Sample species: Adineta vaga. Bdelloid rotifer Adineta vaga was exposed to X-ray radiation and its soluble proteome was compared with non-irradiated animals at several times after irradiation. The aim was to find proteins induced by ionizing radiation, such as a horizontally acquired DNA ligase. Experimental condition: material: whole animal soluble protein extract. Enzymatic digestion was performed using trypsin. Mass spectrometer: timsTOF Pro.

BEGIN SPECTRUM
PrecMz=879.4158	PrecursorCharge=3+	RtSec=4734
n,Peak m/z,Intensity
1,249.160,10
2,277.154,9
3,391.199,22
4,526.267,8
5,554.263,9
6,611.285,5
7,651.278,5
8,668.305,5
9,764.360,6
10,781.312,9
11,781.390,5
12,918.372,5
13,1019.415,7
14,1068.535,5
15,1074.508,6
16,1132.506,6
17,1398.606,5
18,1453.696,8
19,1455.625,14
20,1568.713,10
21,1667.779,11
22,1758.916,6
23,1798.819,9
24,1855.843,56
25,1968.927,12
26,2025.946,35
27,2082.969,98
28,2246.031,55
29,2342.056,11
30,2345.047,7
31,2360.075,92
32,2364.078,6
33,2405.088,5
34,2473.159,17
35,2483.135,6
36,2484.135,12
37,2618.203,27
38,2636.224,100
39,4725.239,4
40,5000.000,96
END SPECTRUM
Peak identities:
mz,ion
781.312,y7
918.372,y8
1019.415,y9
1132.506,y10
1398.606,y12
1455.625,y13
1568.713,y14
1667.779,y15
1798.819,y16
1855.843,y17
1968.927,y18
2025.946,y19
2082.969,y20
2246.031,y21
2360.075,y22
2473.159,y23
277.154,b2
391.199,b3
554.263,b4
611.285,b5
668.305,b6
781.390,b7
2405.088,b22
2342.056,y22-H2O
651.278,b6-NH3
764.360,b7-NH3
249.160,a2
526.267,a4
2636.224,prec
Putative peptide: YLNYGGIGMVIGHEITHGFDDDGR, probability 99%
Formula: C116H170N32O37S
Error: +4.9 ppm
Matched intensity: 78%
Backbone bonds with an ion: 17 of 23
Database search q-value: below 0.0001
Measured neutral mass: 2635.226 Da
Residues whose order the peaks leave open: H13-E14, G18-D22, G23-R24